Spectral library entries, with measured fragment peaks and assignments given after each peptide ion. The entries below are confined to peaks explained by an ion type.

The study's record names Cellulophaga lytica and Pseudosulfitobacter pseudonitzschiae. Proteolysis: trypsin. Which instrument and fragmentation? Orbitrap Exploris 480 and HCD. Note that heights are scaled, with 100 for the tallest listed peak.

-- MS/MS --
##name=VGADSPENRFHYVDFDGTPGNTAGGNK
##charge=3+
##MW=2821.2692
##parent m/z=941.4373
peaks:
815.401=100% = y9,687.315=57% = b12(2+),794.364=55% = b14(2+),605.784=53% = b11(2+)
973.470=35% = y11,736.849=33% = b13(2+),925.411=32% = b16(2+),1004.445=31% = b18(2+)
1197.053=25% = y22(2+),1350.592=24% = y14,995.441=23% = b18-H2O(2+),935.429=21% = precursor-H2O(3+)
1088.497=21% = y12,1235.565=21% = y13,953.921=14% = b17(2+),1210.558=13% = b11
375.199=13% = y4,1073.499=12% = b10,1449.662=12% = y15,908.410=12% = y26(3+)
867.899=12% = b15(2+),1240.567=12% = y23(2+),408.204=11% = y9(2+),157.097=10% = b2
798.376=10% = y9-NH3,343.163=10% = b4,129.102=9% = a2,446.236=8% = y5
547.280=8% = y6,430.193=7% = b5,1612.737=5% = y16,1362.116=5% = y26(2+)
110.071=5% = immonium H,261.156=5% = y2,1084.005=4% = y20(2+),228.133=4% = b3
147.113=4% = y1,412.182=4% = b5-H2O,785.353=4% = b14-H2O(2+),136.076=4% = immonium Y
797.389=4% = y9-H2O,227.101=3% = internal PE,1138.508=3% = b21(2+),318.175=3% = y3
331.123=3% = internal GADS,1224.552=3% = b23(2+),1232.052=3% = y23-NH3(2+)
How sure: 99%